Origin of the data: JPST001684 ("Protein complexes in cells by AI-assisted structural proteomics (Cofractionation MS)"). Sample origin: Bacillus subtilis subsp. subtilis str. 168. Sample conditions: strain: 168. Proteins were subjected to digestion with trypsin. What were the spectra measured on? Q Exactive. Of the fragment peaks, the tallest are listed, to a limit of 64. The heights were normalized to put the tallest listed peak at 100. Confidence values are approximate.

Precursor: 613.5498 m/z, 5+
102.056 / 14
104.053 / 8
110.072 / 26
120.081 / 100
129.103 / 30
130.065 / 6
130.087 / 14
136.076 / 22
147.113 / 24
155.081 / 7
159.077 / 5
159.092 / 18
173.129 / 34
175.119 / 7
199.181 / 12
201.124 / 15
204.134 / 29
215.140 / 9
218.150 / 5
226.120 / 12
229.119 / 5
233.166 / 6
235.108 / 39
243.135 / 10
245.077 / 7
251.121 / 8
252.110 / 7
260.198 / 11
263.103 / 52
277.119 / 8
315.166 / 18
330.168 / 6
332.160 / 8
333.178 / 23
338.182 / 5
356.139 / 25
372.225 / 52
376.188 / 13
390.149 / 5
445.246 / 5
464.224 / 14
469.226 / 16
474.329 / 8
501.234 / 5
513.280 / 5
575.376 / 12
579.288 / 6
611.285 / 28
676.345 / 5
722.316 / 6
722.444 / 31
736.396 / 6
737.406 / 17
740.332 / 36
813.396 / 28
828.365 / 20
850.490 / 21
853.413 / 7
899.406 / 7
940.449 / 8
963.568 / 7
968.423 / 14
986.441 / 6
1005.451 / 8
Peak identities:
- y(1) +K, 147.113
- y(2) +A, 218.150
- y(4) +PG, 372.225
- b(2) +HN, 252.110
- b(5) +VDI, 579.288
- b(6) +P, 676.345
- b(7) +H, 813.396
- b(9)(2+) +IV, 513.280
- y(1)-H2O, 129.103
- y(1)-NH3, 130.087
- y(2)-NH3, 201.124
- internal-PGA, 226.120
- immonium E, 102.056
- immonium H, 110.072
- immonium Y, 136.076
- immonium W, 159.092
Candidate peptides:
1. HNVDIPHIVLAWYLARPEIDILIPGAK (confidence 0.90)
Modified residues: none
Chemical formula: C145H227N37O36
Calculated monoisotopic mass: 3062.7069 Da
Share of listed intensity explained: 27%
Species: Bacillus subtilis
Measured neutral mass: 3062.713 Da
Stretches of unproven order: H1-N2, V3-I5, I8-V9, L10-I23, P24-G25